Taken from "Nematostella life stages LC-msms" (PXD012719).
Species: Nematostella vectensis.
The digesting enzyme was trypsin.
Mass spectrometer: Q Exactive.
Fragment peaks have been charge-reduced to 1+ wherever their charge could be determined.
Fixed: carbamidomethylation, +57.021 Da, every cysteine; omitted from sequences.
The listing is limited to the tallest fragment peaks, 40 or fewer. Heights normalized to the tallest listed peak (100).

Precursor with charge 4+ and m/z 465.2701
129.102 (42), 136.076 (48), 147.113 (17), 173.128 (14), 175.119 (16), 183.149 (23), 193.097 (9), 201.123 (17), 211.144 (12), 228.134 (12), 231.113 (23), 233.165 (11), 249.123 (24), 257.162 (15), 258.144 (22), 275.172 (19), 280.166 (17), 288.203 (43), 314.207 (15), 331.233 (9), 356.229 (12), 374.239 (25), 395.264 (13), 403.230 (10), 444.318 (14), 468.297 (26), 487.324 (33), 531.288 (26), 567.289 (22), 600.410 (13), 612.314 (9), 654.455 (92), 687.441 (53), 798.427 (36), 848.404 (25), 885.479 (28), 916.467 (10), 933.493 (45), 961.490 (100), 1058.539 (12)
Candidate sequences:
1. KHSQFIGYPLSLLVQK (0.99)
Elemental formula: C88H140N22O22
Intensity explained: 50%
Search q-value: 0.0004
Interpreted peaks: 129.102 y(1)-18 | 136.076 immonium Y | 147.113 y(1) | 257.162 y(2)-18 | 258.144 y(2)-17 | 275.172 y(2) | 314.207 internal-LSL | 356.229 y(3)-18 | 374.239 y(3) | 487.324 y(4) | 600.410 y(5) | 687.441 y(6) | 798.427 b(7) | 933.493 a(8) | 961.490 b(8) | 1058.539 b(9)